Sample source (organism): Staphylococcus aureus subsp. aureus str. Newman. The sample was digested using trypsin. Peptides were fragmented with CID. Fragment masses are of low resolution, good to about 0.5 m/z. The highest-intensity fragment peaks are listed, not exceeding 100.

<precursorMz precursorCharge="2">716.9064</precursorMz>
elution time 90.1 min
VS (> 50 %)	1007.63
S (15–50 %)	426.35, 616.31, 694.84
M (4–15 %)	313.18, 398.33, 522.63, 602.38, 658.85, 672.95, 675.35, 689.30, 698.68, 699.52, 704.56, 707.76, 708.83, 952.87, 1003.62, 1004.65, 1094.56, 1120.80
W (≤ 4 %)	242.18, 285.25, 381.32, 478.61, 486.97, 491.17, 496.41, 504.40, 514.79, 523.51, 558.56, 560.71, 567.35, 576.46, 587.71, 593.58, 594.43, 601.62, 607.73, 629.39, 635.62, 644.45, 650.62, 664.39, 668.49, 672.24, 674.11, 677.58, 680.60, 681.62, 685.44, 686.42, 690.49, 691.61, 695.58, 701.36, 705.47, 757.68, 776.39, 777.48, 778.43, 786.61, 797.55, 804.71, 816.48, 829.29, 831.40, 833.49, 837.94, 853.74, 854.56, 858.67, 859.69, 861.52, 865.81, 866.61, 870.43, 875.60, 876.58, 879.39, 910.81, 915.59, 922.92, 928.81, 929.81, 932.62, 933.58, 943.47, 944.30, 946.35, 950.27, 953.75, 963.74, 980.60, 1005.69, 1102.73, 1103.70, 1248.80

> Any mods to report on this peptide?
No, there is none to report.

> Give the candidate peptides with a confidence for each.
ALGAIPISTIGYEK (high)

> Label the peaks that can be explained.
[(242.18, "b3"), (285.25, "a4"), (313.18, "b4"), (398.33, "a5"), (426.35, "b5"), (496.41, "y4"), (616.31, "y12-H2O²⁺ or y12-NH3²⁺"), (707.76, "precursor-H2O²⁺"), (797.55, "y7"), (1007.63, "y9"), (1120.80, "y10"), (1248.80, "y12")]